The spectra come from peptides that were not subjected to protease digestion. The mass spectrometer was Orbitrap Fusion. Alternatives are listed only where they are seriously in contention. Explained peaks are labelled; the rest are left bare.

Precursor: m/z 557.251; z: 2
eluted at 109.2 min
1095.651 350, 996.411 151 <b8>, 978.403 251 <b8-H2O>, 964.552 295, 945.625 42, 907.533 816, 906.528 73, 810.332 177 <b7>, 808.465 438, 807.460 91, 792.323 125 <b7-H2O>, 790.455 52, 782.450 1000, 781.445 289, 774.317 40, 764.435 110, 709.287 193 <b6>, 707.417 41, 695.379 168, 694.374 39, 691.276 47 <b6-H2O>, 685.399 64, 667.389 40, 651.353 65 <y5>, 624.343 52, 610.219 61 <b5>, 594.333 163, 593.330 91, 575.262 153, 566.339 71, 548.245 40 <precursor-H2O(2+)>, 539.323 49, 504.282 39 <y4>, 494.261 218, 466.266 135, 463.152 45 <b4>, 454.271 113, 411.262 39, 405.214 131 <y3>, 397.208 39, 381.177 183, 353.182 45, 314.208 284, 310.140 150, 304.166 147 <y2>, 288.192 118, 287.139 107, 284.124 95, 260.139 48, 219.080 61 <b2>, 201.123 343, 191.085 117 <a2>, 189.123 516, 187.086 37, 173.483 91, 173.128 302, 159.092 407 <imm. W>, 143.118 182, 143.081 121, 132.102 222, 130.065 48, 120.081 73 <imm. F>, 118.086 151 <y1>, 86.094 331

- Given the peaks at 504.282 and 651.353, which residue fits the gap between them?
  Gap 147.071: phenylalanine (F), residue mass 147.068.

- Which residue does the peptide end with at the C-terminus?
  That is valine (V).

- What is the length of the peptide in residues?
  A total of 9 residues.

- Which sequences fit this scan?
  SMEDFVTWV (prob. 0.99)

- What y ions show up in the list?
  y1, y2, y3, y4 and y5.

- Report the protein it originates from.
  U3 small nucleolar ribonucleoprotein protein IMP3 (IMP3, Q9NV31), residues 153 to 161.

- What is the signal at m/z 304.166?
  The peak at m/z 304.166 is assigned to y2, which represents the last 2 residues (WV), charge 1+.